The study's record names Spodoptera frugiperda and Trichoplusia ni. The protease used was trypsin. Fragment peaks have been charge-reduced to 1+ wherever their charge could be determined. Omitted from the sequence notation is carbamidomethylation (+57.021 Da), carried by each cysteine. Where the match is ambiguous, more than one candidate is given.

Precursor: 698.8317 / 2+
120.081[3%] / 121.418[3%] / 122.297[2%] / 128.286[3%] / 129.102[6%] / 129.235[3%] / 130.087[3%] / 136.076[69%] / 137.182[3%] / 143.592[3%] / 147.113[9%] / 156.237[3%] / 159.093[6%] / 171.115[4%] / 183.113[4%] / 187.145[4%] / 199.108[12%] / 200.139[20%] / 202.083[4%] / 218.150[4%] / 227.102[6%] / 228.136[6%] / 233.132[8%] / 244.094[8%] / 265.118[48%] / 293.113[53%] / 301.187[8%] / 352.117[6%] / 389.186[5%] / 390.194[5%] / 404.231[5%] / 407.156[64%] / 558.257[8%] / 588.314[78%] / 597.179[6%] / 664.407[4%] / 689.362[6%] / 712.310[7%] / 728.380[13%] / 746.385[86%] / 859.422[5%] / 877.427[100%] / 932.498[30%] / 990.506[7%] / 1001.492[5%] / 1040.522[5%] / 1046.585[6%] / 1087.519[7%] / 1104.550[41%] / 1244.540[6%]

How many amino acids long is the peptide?
The peptide is 12 residues long.

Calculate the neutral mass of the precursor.
M = (m/z − 1.00728) × 2 = 1395.649 Da.

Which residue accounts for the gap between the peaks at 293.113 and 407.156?
The interval measures 114.043 and matches asparagine (N), residue mass 114.043.

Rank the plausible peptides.
YENLMGTPSWAK
Confidence: 99%

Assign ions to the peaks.
- 877.427: y8
- 746.385: y7
- 588.314: y5
- 136.076: immonium Y
- 407.156: b3
- 293.113: b2
- 265.118: a2
- 1104.550: y10
- 200.139: y2-H2O
- 728.380: y7-H2O
- 199.108: internal TP
- 147.113: y1
- 244.094: internal EN
- 990.506: y9
- 1087.519: y10-NH3
- 689.362: y6
- 129.102: y1-H2O
- 228.136: internal NL
- 159.093: immonium W
- 404.231: y3
- 859.422: y8-H2O
- 218.150: y2
- 130.087: y1-NH3

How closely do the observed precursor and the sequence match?
With a calculated m/z of 698.8319, the error comes to -0.3 ppm.